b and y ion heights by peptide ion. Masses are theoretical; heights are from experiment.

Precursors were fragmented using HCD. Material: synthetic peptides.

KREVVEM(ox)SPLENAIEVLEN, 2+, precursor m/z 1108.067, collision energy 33
-----
133.061 : 14 = y1
262.103 : 26 = y2
285.203 : 6 = b2
375.187 : 22 = y3
414.246 : 6 = b3
474.256 : 9 = y4
513.314 : 13 = b4
536.776 : 2 = b9^2
593.318 : 9 = b10^2
603.298 : 6 = y5
612.383 : 23 = b5
657.840 : 11 = b11^2
714.861 : 25 = b12^2
716.383 : 2 = y6
741.425 : 23 = b6
750.380 : 100 = b13^2
787.420 : 1 = y7
806.922 : 52 = b14^2
871.443 : 93 = b15^2
888.461 : 10 = b7
920.977 : 50 = b16^2
975.493 : 12 = b8
977.519 : 18 = b17^2
1042.041 : 11 = b18^2
1185.630 : 6 = b10
1314.672 : 6 = b11
-----

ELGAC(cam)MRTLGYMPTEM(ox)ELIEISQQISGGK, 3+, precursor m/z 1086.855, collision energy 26
-----
204.134 : 13 = y2
261.156 : 34 = y3
348.188 : 47 = y4
461.272 : 23 = y5
589.330 : 15 = y6
740.841 : 11 = b13^2
804.421 : 87 = y8
917.505 : 67 = y9
929.404 : 20 = b16^2
938.472 : 52 = y17^2
993.925 : 12 = b17^2
1003.992 : 12 = y18^2
1032.496 : 26 = b9
1046.548 : 84 = y10
1050.467 : 15 = b18^2
1159.632 : 46 = y11
1221.101 : 10 = y22^2
1252.581 : 44 = b11
1383.622 : 100 = b12
1508.716 : 14 = y27^2
-----

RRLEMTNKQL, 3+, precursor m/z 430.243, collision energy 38
-----
132.102 : 28 = y1
157.108 : 10 = b2^2
213.650 : 2 = b3^2
260.160 : 2 = y2
278.172 : 61 = b4^2
313.210 : 5 = b2
343.692 : 21 = b5^2
394.216 : 32 = b6^2
451.237 : 100 = b7^2
515.285 : 90 = b8^2
555.336 : 4 = b4
686.377 : 6 = b5
787.424 : 6 = b6
901.467 : 8 = b7
1029.562 : 2 = b8
-----

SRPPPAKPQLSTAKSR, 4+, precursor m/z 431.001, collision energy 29
-----
175.119 : 10 = y1
219.627 : 7 = b4^2
244.140 : 20 = b2
262.151 : 7 = y2
329.858 : 39 = y9^3
341.193 : 14 = b3
372.556 : 5 = y10^3
390.246 : 11 = y3
461.283 : 20 = y4
480.275 : 8 = b9^2
493.288 : 11 = y14^3
494.283 : 100 = y9^2
558.330 : 14 = y10^2
562.331 : 14 = y5
606.336 : 49 = b6
642.375 : 7 = y12^2
649.363 : 12 = y6
734.431 : 14 = b7
762.447 : 13 = y7
-----

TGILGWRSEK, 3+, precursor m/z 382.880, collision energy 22
-----
147.113 : 5 = y1
159.076 : 16 = b2
260.148 : 1 = y4^2
272.160 : 8 = b3
276.155 : 1 = y2
353.188 : 2 = y5^2
363.187 : 1 = y3
381.698 : 35 = y6^2
385.245 : 1 = b4
436.243 : 1 = b8^2
438.240 : 100 = y7^2
442.266 : 1 = b5
494.782 : 49 = y8^2
500.764 : 1 = b9^2
519.289 : 1 = y4
523.293 : 99 = y9^2
705.368 : 2 = y5
762.389 : 13 = y6
784.446 : 1 = b7
871.478 : 1 = b8
875.473 : 5 = y7
-----